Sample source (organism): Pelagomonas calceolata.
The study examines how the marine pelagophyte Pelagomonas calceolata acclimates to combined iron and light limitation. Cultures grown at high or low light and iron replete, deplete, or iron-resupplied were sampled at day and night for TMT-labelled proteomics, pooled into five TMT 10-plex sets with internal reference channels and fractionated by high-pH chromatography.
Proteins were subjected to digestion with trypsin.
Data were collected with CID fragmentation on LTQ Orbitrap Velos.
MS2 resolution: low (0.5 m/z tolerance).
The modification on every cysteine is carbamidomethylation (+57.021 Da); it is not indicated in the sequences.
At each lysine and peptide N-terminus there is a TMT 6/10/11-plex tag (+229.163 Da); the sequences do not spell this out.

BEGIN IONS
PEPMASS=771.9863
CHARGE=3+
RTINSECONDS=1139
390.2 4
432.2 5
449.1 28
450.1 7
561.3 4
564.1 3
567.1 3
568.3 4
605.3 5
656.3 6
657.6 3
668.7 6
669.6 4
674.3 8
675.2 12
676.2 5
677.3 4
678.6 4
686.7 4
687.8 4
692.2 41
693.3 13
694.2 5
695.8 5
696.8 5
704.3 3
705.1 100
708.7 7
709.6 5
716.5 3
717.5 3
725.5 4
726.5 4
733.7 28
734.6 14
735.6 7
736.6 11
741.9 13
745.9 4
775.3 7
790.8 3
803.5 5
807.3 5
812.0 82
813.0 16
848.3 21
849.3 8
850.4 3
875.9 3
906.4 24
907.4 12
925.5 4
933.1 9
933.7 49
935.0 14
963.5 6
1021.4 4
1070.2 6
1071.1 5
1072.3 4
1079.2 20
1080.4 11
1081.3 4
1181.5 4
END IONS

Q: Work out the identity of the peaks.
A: b1 (390.2), y3 (449.1), y3 iso1 (450.1), y4 (564.1), b3 (605.3), y5-H2O (674.3), y5-NH3 (675.2), y5-NH3 iso1 (676.2), y5 (692.2), y5 iso1 (693.3), b9(2+) (705.1), y11(2+) (733.7), y6 (807.3), b11(2+) (812.0), b5 (848.3), b5 iso1 (849.3), b12(2+) (875.9), y7 (906.4), y7 iso1 (907.4), b13(2+) (933.7), y8 (1021.4), y9 (1181.5)

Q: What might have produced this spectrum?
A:
  CTNQDRECDVDQDCNR [near certain, 99%]

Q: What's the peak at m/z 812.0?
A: The identity of the m/z 812.0 peak is b11(2+): the first 11 residues (CTNQDRECDVD), charge 2+.